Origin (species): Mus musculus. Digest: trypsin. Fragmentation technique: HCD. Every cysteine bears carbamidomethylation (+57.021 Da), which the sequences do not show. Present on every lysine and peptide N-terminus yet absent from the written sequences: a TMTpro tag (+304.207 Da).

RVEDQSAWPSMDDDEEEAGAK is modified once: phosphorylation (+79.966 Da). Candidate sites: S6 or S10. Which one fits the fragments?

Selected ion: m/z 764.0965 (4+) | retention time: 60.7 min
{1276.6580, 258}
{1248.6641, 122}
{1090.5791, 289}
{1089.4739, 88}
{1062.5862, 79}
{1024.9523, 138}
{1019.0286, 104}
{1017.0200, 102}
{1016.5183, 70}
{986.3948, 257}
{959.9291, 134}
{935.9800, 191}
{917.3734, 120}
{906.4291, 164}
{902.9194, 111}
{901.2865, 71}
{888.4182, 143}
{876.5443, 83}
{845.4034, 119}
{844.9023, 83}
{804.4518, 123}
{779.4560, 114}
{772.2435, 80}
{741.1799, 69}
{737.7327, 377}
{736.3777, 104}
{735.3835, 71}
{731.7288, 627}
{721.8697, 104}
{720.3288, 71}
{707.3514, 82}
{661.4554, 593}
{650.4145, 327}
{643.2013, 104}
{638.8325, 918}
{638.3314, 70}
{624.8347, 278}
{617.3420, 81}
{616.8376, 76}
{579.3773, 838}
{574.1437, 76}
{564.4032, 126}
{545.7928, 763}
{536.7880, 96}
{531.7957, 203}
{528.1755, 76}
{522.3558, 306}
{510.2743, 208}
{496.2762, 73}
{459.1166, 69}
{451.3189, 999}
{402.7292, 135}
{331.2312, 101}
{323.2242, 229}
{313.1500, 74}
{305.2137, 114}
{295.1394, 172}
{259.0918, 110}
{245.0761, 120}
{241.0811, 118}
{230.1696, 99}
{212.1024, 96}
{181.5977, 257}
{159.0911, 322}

It sits on S10: RVEDQSAWPS[Phospho]MDDDEEEAGAK. Putting the modification on S10 matches b7 2+ at 545.7928, b8 2+ at 638.8325 and b7 at 1090.5791; putting it on S6 does not.

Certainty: 0.99
What each peak is: 451.3189 [y1] | 522.3558 [y2] | 579.3773 [y3] | 650.4145 [y4] | 779.4560 [y5] | 804.4518 [b4] | 402.7292 [b4 2+] | 510.2743 [b6 2+] | 1090.5791 [b7] | 545.7928 [b7 2+] | 1276.6580 [b8] | 638.8325 [b8 2+] | 536.7880 [b7-H2O 2+] | 721.8697 [b10-H3PO4 2+] | 844.9023 [b12-H3PO4 2+] | 959.9291 [b14-H3PO4 2+] | 1062.5862 [a7] | 1248.6641 [a8] | 241.0811 [internal EE-H2O] | 245.0761 [internal ED] | 259.0918 [internal EE] | 741.1799 [internal PS[Phospho]MDDD] | 159.0911 [immonium W] | 305.2137 [tag ion] | 845.4034 [b12-H3PO4 2+ iso1]